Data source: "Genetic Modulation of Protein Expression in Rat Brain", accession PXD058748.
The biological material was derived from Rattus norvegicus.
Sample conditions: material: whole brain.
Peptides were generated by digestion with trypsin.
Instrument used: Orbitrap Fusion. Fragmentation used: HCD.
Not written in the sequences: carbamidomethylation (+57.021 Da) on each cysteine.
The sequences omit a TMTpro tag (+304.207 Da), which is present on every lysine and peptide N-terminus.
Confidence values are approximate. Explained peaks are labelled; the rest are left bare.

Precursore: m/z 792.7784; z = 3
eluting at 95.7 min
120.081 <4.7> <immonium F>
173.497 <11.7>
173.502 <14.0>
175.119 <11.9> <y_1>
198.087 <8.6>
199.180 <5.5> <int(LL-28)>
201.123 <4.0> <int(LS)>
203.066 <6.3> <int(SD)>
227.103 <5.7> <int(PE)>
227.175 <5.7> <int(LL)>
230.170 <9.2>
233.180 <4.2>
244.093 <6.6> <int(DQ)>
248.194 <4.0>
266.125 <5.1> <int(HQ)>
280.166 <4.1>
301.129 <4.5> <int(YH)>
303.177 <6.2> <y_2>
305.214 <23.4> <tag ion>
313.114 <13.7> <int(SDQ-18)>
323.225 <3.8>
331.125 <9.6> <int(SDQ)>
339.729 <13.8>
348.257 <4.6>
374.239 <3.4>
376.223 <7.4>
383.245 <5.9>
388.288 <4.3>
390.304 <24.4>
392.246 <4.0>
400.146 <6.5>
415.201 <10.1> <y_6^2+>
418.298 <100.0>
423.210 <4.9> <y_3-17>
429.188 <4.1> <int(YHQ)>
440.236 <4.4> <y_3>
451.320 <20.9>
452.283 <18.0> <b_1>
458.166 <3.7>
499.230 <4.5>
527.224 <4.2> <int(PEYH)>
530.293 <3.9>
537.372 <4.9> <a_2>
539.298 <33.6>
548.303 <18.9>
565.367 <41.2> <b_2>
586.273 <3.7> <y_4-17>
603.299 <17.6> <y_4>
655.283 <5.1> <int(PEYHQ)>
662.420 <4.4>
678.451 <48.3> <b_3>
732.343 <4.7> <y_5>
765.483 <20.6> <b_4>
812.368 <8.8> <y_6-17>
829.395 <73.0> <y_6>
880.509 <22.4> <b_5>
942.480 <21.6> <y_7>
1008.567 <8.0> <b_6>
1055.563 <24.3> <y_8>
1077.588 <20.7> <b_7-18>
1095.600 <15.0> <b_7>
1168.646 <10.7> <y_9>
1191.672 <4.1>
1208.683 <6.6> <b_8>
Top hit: FLLSDQSLLLLPEYHQR
Confidence: 99%
Could also be: none close
Mods: only the fixed ones | Molecular formula: C104[13C]7H175N25[15N]2O30 | Bonds covered: 16 of 16 | Order taken from the database: none